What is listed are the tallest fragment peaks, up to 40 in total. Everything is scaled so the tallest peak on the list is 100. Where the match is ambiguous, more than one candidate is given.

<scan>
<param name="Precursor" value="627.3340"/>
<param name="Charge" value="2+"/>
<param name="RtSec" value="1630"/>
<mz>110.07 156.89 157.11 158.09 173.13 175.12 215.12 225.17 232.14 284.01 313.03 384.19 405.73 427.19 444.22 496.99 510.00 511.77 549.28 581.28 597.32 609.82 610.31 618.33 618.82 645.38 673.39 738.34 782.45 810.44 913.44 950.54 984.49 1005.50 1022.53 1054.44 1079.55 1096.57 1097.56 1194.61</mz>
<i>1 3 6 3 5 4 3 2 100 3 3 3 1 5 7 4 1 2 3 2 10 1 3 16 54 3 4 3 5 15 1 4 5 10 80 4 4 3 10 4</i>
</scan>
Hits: {"RLAANFHPDGR": "confident, 99%"}
Chemical formula: C54H84N20O15 | Theoretical neutral mass: 1252.6425 Da | Mass error: +8.7 ppm | Taxon: Homo sapiens | Precursor neutral mass: 1252.653 Da | Order taken from the database: L2-A3, A4-F6, P8-D9
Annotated peaks:
y1 175.12
y2 232.14
y4 444.22
y5 581.28
y8 913.44
y10 1097.56
y10^2+ 549.28
b6 673.39
b7 810.44
b7^2+ 405.73
b9 1022.53
b9^2+ 511.77
b10 1079.55
y1-H2O 157.11
y1-NH3 158.09
y2-NH3 215.12
y4-NH3 427.19
b9-NH3 1005.50
a7 782.45
precursor-H2O^2+ 618.33
precursor-NH3^2+ 618.82
immonium H 110.07

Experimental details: The sample under study is from Homo sapiens. Digestion was done with trypsin. Fragmentation used: HCD.